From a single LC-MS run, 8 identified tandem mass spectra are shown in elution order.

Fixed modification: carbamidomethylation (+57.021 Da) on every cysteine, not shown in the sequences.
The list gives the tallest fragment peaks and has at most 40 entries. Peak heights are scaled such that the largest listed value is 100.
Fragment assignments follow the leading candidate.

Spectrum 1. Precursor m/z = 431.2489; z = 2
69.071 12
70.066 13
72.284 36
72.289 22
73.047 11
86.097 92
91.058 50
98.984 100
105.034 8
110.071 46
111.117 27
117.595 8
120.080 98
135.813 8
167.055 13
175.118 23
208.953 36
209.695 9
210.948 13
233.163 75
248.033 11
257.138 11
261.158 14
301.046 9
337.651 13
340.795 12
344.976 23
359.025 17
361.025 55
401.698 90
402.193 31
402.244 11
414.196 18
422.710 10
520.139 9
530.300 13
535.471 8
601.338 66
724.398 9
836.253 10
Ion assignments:
* 120.080 = Imm-F
* 86.097 = Imm-L/I
* 233.163 = a2
* 601.338 = y5
* 175.118 = y1
* 261.158 = b2
* 530.300 = y4
* 402.244 = y3
* 257.138 = y4-NH3 2+
First choice: FIAQLNR
Chance of being right: 0.95
Next best: none
Formula: C39H64N12O10
Error: -4.2 ppm
Matched intensity: 35%
Order taken from the database: F1-I2, L5-N6

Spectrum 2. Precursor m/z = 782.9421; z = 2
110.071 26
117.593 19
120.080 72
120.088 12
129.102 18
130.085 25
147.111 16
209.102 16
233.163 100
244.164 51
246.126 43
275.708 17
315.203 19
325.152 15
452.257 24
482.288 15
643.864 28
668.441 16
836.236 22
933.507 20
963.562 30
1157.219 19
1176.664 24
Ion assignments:
* 233.163 = a2
* 120.080 = Imm-F
* 244.164 = y2
* 963.562 = y9
* 643.864 = y13-H2O 2+
* 110.071 = Imm-H
* 130.085 = y1-NH3
* 452.257 = y4
* 1176.664 = y12
* 315.203 = y3
* 129.102 = y1-H2O
* 209.102 = int. HA
* 147.111 = y1
* 482.288 = y9 2+
First choice: FIQGGVADVLLHAPK
Chance of being right: 0.90
Next best: none
Formula: C73H117N19O19
Error: -4.9 ppm
Matched intensity: 72%
Order taken from the database: F1-Q3, G4-V6, A7-L11

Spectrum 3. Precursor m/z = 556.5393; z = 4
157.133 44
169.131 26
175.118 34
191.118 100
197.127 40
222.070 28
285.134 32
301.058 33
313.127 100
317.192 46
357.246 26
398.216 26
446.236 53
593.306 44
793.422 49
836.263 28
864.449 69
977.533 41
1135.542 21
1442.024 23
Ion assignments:
* 191.118 = a2
* 864.449 = y8
* 446.236 = y4
* 793.422 = y7
* 317.192 = y3
* 593.306 = y5
* 977.533 = y9
* 197.127 = int. PV
* 175.118 = y1
* 169.131 = int. PV-CO
First choice: AFDTRPVESDKLASLFEAAR
Chance of being right: 0.90
Next best: none
Formula: C98H155N27O32
Error: -2.3 ppm
Matched intensity: 58%
Order taken from the database: A1-K11, S14-L15

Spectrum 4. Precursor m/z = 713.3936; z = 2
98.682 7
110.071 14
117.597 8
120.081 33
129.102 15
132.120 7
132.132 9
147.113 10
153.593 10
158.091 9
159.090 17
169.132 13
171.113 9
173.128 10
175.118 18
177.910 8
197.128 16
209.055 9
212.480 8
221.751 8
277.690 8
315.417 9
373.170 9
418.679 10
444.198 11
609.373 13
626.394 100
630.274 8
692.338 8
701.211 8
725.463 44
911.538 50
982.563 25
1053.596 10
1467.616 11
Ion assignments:
* 626.394 = y6
* 911.538 = y8
* 725.463 = y7
* 175.118 = y1
* 159.090 = Imm-W
* 197.128 = int. VP
* 169.132 = int. VP-CO
* 609.373 = y6-NH3
* 373.170 = b4
* 171.113 = b2
* 158.091 = y1-NH3
First choice: LGSDAAWVPILAGR
Chance of being right: 0.90
Next best: none
Formula: C65H104N18O18
Error: -3.5 ppm
Matched intensity: 53%
Order taken from the database: L1-G2, S3-D4, P9-G13

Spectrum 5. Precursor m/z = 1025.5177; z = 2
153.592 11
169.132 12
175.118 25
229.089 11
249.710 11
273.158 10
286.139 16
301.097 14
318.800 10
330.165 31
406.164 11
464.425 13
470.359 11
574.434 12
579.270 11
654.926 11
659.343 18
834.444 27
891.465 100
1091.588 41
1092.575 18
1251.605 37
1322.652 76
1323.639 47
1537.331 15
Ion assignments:
* 891.465 = y9
* 1322.652 = y13
* 1091.588 = y11
* 1251.605 = y12
* 330.165 = b3
* 834.444 = y8
* 175.118 = y1
* 286.139 = int. LDG
First choice: LTDLDGLACSIGPGSFTGIR
Chance of being right: 0.90
Next best: none
Formula: C88H144N24O30S
Error: +0.4 ppm
Matched intensity: 59%
Order taken from the database: L1-D3, L4-L7, S10-I11, P13-I19

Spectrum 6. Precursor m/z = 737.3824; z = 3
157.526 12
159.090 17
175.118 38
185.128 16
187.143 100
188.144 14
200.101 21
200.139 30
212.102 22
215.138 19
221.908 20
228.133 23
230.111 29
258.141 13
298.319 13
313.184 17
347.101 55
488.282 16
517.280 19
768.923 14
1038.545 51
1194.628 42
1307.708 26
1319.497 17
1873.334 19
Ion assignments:
* 187.143 = a2
* 347.101 = int. CAD
* 1038.545 = y9
* 1194.628 = y11
* 175.118 = y1
* 230.111 = int. GTA
* 1307.708 = y12
* 212.102 = int. GTA-H2O
* 215.138 = b2
* 159.090 = Imm-W
* 488.282 = y4
* 185.128 = int. AL
* 768.923 = y15 2+
First choice: TLCADIGTALGVGGHLWALER
Chance of being right: 0.90
Next best: none
Formula: C97H156N28O29S
Error: -2.7 ppm
Matched intensity: 67%
Order taken from the database: T1-L2, C3-I6, G7-A9, G11-V12, G13-W17, A18-E20

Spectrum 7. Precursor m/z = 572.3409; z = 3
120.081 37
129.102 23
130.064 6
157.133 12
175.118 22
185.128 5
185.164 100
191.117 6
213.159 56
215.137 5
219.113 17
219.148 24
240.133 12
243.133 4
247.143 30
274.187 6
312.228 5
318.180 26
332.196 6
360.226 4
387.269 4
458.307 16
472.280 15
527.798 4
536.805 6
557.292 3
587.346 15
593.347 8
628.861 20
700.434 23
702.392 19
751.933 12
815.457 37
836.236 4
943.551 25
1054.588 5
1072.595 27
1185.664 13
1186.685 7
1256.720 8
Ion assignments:
* 185.164 = a2
* 213.159 = b2
* 120.081 = Imm-F
* 815.457 = y7
* 247.143 = int. VF
* 1072.595 = y9
* 318.180 = int. VFA
* 943.551 = y8
* 219.148 = int. VF-CO
* 700.434 = y6
* 175.118 = y1
* 628.861 = y11 2+
* 702.392 = y12 2+
* 219.113 = int. FA
* 458.307 = y4
* 472.280 = y8 2+
* 587.346 = y5
* 1185.664 = y10
* 157.133 = int. AL-CO
* 751.933 = y13 2+
* 593.347 = y10 2+
* 1256.720 = y11
* 274.187 = y2
* 191.117 = int. FA-CO
* 332.196 = int. FAL
* 536.805 = y9 2+
* 185.128 = int. AL
* 215.137 = int. LE-CO
* 1054.588 = y9-H2O
* 312.228 = b3
* 243.133 = int. LE
* 387.269 = y3
* 527.798 = y9-H2O 2+
* 360.226 = int. IVF
First choice: VIVFALEKDLEALVR
Chance of being right: 0.99
Next best: none
Formula: C80H135N19O22
Error: -1.2 ppm
Matched intensity: 92%
Order taken from the database: V1-I2

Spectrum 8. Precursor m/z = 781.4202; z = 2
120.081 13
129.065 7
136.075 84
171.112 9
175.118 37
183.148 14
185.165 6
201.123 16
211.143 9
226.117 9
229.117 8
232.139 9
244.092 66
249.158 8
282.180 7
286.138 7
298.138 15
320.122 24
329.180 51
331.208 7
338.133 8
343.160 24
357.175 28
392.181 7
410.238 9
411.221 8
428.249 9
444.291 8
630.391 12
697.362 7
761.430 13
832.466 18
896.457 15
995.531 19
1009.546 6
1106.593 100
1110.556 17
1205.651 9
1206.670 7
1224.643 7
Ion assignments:
* 1106.593 = y9
* 244.092 = b3
* 329.180 = a4
* 175.118 = y1
* 357.175 = b4
* 201.123 = int. DI-CO
* 896.457 = y7
* 183.148 = int. PL-CO
* 120.081 = Imm-F
* 211.143 = int. PL
* 410.238 = int. PLAQ
* 1205.651 = y10
* 229.117 = int. DI
* 129.065 = b2
* 286.138 = int. GDI
* 697.362 = y5
* 282.180 = int. PLA
* 1009.546 = y8
First choice: AGDIVPLAQFFLDR
Chance of being right: 0.99
Next best: none
Formula: C73H112N18O20
Error: -2.7 ppm
Matched intensity: 56%
Order taken from the database: A1-G2, A8-Q9, F10-D13
Further peaks fit a co-eluting peptide: SSYLDYAMSVIVGR [z=2] - y2 232.139, y3 331.208, b3 338.133, y4 444.291, y6 630.391, y7 761.430, y8 832.466, y9 995.531, y10 1110.556

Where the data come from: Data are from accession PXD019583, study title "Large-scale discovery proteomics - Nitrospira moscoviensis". The sample derives from Nitrospira moscoviensis. Deep discovery proteomics of the nitrite-oxidizing bacterium Nitrospira moscoviensis grown on nitrite in a membrane bioreactor, to confirm expression of a genome-scale metabolic model. A soluble/whole-cell protein digest was split into 8 high pH reversed-phase fractions, and a membrane protein fraction was digested with five protease schemes; each was injected in duplicate. Sample details: run type: fraction series; strain: M-1; genome: NZ_CP011801.1; material: cells; medium: NOB mineral salts medium with nitrite; setting: membrane bioreactor, steady state; extract: soluble protein fraction, high pH reversed-phase fractionated; fraction: high pH fraction 7. The proteins had been digested by trypsin. Instrument used: Q Exactive.